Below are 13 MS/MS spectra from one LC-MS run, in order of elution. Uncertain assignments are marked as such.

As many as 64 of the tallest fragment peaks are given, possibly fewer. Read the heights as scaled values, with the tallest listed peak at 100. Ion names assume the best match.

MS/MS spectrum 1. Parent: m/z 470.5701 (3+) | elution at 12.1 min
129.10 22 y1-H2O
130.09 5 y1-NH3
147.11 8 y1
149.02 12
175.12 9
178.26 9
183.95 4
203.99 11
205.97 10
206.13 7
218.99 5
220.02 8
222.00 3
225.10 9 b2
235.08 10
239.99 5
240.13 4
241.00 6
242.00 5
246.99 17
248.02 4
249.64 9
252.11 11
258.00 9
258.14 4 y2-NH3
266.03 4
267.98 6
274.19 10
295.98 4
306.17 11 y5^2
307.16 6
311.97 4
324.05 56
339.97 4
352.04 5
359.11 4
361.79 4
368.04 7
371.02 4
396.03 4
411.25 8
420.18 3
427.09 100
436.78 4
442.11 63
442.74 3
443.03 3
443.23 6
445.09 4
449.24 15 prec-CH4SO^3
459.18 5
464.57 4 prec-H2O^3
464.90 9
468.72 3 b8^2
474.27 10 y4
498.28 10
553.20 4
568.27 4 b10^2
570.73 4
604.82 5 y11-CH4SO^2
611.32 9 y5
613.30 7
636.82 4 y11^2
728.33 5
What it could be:
* HSM[Oxidation]KEGIHAQQK, more likely than not

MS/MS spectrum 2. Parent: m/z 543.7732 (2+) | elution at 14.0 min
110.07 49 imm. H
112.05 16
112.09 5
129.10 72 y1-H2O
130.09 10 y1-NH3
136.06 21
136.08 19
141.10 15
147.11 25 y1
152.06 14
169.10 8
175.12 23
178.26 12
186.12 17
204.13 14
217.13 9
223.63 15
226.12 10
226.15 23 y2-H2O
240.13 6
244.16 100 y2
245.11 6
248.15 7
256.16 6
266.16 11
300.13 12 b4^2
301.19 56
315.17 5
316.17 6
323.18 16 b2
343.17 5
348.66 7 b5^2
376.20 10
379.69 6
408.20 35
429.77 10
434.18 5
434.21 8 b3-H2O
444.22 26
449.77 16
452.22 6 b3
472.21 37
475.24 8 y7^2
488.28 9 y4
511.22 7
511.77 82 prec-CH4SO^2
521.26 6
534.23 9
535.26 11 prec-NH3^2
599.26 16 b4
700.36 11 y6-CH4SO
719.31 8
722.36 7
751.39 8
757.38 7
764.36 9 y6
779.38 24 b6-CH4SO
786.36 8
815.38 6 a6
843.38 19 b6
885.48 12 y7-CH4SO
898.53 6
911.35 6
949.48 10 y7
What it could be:
* HK[Carbamidomethyl]EM[Oxidation]PFPK, more likely than not

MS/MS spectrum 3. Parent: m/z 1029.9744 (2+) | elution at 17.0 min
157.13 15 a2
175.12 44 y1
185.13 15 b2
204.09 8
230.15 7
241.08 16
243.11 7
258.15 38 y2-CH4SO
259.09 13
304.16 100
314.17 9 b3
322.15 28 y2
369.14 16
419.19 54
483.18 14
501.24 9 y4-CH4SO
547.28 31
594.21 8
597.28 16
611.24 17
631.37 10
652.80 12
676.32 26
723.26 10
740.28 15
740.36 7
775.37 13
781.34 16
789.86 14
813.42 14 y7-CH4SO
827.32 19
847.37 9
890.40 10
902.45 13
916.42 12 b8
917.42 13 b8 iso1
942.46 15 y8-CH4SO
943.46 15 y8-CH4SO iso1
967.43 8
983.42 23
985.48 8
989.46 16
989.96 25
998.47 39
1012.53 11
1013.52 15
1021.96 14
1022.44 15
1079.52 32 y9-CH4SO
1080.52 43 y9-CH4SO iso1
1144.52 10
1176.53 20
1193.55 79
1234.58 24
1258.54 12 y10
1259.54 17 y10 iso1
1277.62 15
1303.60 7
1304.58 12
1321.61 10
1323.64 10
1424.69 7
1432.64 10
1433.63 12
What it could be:
* ALEEETKN[Deamidated]HEAQIQDM[Oxidation]R, about even

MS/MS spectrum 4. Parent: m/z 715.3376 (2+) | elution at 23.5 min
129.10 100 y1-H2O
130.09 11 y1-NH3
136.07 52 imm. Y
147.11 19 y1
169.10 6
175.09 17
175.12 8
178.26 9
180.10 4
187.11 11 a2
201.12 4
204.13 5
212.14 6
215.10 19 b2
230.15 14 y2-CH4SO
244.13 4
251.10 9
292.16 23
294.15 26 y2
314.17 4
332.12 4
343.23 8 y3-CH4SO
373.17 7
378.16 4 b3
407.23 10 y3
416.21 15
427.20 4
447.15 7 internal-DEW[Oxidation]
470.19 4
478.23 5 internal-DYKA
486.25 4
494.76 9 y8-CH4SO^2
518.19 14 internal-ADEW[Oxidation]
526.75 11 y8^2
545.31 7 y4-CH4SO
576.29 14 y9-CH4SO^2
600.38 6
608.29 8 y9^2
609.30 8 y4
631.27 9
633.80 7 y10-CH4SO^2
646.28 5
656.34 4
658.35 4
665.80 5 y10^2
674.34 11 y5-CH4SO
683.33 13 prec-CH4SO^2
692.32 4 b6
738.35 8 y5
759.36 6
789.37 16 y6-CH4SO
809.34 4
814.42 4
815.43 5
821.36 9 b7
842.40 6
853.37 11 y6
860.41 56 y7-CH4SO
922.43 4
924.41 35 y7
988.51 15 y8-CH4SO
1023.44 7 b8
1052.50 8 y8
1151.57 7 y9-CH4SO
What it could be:
* VDYKADEW[Oxidation]LM[Oxidation]K, highly likely
Precursor mass error: +0.8 ppm
Order not fixed by the main ion series: none

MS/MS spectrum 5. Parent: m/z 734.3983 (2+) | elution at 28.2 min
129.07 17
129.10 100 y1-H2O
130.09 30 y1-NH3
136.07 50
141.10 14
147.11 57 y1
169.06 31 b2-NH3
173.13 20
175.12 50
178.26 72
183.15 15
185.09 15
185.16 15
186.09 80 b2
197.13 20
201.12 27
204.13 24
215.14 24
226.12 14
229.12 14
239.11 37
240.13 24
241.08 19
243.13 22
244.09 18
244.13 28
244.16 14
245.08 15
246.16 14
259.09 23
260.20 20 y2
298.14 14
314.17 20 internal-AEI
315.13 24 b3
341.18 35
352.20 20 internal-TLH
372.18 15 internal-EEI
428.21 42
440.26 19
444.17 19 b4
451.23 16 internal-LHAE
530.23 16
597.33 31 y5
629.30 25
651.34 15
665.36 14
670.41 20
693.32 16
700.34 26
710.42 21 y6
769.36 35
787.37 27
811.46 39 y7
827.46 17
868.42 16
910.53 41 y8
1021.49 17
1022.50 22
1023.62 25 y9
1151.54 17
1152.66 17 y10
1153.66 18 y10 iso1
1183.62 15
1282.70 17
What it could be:
* GQEEIVTLHAEIK with an M+1 precursor, almost certain
Protein's organism: Homo sapiens
Order not fixed by the main ion series: G1-Q2, H9-E11

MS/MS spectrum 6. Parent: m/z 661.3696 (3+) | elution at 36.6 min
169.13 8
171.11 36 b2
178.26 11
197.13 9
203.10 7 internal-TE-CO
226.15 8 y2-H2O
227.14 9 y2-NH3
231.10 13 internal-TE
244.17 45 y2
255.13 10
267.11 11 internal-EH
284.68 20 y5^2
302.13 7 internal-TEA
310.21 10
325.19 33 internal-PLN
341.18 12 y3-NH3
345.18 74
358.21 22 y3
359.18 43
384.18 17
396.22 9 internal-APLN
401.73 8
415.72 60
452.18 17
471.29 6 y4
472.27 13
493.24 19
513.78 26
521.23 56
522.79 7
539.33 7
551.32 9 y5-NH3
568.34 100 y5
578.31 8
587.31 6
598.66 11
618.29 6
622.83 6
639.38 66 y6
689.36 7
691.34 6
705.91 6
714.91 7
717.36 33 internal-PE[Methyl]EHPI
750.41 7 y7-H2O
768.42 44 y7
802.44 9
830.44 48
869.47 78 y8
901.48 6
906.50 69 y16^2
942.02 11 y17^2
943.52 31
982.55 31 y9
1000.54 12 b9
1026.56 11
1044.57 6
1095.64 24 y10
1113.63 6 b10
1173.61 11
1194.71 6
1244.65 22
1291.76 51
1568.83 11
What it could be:
* VAPE[Methyl]EHPILLTEAPLNPK, about even
* VAPEE[Methyl]HPILLTEAPLNPK, about even

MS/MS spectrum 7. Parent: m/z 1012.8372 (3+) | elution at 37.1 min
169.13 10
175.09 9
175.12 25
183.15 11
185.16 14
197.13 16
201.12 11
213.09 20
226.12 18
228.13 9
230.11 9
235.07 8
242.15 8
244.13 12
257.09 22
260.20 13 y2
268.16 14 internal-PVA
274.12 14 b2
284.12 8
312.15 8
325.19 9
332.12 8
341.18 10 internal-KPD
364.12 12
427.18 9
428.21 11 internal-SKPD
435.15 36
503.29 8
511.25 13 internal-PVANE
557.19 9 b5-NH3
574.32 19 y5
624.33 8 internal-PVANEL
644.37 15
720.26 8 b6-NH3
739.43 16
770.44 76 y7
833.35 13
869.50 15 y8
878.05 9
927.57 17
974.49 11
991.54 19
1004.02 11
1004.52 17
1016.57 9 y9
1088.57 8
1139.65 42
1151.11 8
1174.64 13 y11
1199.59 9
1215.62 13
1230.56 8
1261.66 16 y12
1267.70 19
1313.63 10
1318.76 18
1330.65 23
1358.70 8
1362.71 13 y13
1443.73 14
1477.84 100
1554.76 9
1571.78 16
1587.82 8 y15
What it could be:
* AW[Oxidation]EGNYLASKPDTPQTSGTFVPVANELK, about even

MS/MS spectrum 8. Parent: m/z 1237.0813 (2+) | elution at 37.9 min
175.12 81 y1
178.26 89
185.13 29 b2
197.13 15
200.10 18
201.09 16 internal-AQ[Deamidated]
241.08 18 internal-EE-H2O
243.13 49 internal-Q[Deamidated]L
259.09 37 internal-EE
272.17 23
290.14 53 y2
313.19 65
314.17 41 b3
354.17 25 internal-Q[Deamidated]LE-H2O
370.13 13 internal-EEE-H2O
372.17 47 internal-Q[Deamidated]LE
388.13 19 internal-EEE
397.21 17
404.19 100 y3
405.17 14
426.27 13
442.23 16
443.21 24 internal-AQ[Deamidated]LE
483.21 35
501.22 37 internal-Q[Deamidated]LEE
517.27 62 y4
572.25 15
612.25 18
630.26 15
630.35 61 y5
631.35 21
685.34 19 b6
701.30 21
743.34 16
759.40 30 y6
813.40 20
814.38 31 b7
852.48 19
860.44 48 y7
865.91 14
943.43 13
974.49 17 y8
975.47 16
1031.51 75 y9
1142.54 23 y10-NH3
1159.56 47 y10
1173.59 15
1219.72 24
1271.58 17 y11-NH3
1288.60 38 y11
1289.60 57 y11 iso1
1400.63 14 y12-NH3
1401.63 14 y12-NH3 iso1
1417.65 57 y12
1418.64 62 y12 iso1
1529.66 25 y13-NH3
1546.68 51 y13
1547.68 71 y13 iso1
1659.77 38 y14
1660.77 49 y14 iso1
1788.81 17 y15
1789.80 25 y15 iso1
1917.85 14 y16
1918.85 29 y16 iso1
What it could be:
* IAQ[Deamidated]LEEELEEEQGNTELINDR, about even

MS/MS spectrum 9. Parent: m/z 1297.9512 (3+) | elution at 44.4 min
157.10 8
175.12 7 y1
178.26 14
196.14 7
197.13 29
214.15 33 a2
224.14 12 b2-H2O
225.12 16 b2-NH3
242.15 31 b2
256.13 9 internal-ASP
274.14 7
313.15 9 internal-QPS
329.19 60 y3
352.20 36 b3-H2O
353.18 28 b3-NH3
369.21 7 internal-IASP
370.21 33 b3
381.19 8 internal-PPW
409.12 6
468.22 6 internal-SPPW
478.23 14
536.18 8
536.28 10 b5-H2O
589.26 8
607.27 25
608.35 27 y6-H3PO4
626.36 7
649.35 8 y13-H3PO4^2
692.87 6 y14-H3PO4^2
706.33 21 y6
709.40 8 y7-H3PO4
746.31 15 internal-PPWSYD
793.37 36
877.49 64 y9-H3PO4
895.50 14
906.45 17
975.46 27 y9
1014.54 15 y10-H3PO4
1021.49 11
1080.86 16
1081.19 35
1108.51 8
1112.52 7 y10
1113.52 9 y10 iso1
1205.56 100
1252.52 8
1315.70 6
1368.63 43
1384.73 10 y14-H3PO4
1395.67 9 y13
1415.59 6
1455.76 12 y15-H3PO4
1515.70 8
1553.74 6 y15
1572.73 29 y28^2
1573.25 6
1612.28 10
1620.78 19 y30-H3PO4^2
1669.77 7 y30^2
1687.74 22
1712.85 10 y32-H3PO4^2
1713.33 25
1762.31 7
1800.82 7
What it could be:
* QIQPSPPWSYDQSYQYLGSIASPSVHPATPIS[Phospho]PGR, highly likely
Precursor mass error: +0.3 ppm
Protein's organism: Homo sapiens
Order not fixed by the main ion series: Q1-I2, P4-S5, W8-I20, A21-S22, P23-V25, P27-T29, P30-S32, P33-G34

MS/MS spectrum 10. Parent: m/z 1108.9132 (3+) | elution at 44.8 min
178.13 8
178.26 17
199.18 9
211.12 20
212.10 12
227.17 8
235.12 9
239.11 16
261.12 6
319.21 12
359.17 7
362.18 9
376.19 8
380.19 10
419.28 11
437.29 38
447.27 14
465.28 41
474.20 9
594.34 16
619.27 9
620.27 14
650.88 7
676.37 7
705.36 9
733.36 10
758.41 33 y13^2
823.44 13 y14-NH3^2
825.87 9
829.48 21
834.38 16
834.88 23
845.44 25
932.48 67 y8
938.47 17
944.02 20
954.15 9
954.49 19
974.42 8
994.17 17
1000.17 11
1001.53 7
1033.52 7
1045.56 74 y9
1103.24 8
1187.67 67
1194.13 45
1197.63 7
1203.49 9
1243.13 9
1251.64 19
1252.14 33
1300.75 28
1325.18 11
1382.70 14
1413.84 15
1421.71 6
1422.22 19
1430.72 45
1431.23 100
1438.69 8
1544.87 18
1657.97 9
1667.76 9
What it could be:
* DQQLEALQQEHLDLM[Oxidation]KQLTLTQEALQSR with an M+1 precursor, less likely
* SPRAHSC[Carbamidomethyl]PTPLNPQLQSEELGLRAPQWVR, less likely

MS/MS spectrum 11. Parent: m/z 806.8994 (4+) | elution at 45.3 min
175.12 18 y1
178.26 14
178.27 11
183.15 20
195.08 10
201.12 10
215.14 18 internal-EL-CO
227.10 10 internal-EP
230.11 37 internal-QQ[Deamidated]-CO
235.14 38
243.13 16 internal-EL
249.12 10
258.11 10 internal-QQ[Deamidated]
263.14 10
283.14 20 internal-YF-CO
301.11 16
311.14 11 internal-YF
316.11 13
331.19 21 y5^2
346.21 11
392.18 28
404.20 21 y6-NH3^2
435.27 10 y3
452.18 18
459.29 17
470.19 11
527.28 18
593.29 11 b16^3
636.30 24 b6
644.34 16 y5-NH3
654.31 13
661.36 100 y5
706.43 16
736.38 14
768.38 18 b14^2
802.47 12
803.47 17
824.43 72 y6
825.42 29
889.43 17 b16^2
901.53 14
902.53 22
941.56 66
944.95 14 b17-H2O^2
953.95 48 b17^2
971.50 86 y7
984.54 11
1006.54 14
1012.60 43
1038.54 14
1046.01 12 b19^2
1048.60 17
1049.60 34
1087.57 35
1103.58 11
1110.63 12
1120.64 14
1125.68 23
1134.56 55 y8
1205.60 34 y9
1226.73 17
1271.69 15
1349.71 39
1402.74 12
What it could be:
* EGIHAQQ[Deamidated]KEPM[Oxidation]IGVNQELAYFYPELFR, about even
* EGIHAQQKEPM[Oxidation]IGVN[Deamidated]QELAYFYPELFR, less likely
* EGIHAQ[Deamidated]QKEPM[Oxidation]IGVNQELAYFYPELFR, less likely
* EGIHAQQKEPM[Oxidation]IGVNQ[Deamidated]ELAYFYPELFR, less likely

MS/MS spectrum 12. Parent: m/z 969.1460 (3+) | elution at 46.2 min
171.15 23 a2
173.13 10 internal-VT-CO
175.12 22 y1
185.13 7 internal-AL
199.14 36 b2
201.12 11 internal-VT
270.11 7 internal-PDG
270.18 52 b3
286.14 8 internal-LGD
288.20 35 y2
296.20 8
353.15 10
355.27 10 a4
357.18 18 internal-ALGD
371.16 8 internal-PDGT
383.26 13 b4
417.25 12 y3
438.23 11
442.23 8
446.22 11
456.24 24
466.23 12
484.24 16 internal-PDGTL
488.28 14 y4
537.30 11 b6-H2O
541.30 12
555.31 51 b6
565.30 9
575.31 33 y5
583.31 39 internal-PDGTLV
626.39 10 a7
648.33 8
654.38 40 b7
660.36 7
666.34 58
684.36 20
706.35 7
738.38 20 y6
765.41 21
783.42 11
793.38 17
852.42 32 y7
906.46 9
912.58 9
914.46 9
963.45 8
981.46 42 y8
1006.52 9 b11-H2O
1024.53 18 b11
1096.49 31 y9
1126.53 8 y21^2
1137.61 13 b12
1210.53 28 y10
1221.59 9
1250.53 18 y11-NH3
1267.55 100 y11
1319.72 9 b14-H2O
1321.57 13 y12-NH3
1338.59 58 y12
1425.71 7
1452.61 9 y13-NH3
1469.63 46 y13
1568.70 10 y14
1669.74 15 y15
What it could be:
* VVALGDVPDGTLVTVMAGNDENYSAELR, almost certain
Precursor mass error: -0.5 ppm
Protein's organism: Homo sapiens
Order not fixed by the main ion series: G5-D6, P8-T11

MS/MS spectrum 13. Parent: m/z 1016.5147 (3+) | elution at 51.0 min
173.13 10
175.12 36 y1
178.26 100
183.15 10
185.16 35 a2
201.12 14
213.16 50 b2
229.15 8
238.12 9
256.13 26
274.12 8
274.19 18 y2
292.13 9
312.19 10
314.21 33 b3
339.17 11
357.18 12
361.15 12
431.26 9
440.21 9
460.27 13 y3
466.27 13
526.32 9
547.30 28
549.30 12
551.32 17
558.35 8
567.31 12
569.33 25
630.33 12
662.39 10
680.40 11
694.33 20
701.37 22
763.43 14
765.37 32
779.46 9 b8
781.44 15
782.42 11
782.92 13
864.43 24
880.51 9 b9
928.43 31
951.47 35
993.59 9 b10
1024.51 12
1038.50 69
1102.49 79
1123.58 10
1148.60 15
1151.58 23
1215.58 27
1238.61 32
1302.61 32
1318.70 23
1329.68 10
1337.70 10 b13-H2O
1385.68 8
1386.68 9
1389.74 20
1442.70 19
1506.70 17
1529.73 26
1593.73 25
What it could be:
* LVTPTPGLTLTC[Carbamidomethyl]TVSGFSLSSYDMGWVR with an M+2 precursor, more likely than not

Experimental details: The sample under study is from Homo sapiens. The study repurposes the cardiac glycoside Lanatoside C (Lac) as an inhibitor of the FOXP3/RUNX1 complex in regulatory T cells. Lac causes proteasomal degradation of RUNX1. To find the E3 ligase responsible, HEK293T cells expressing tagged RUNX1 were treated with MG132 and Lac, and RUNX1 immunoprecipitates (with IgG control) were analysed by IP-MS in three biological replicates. The digest was prepared with trypsin. Tandem mass spectra were obtained on Orbitrap Fusion Lumos by means of HCD fragmentation.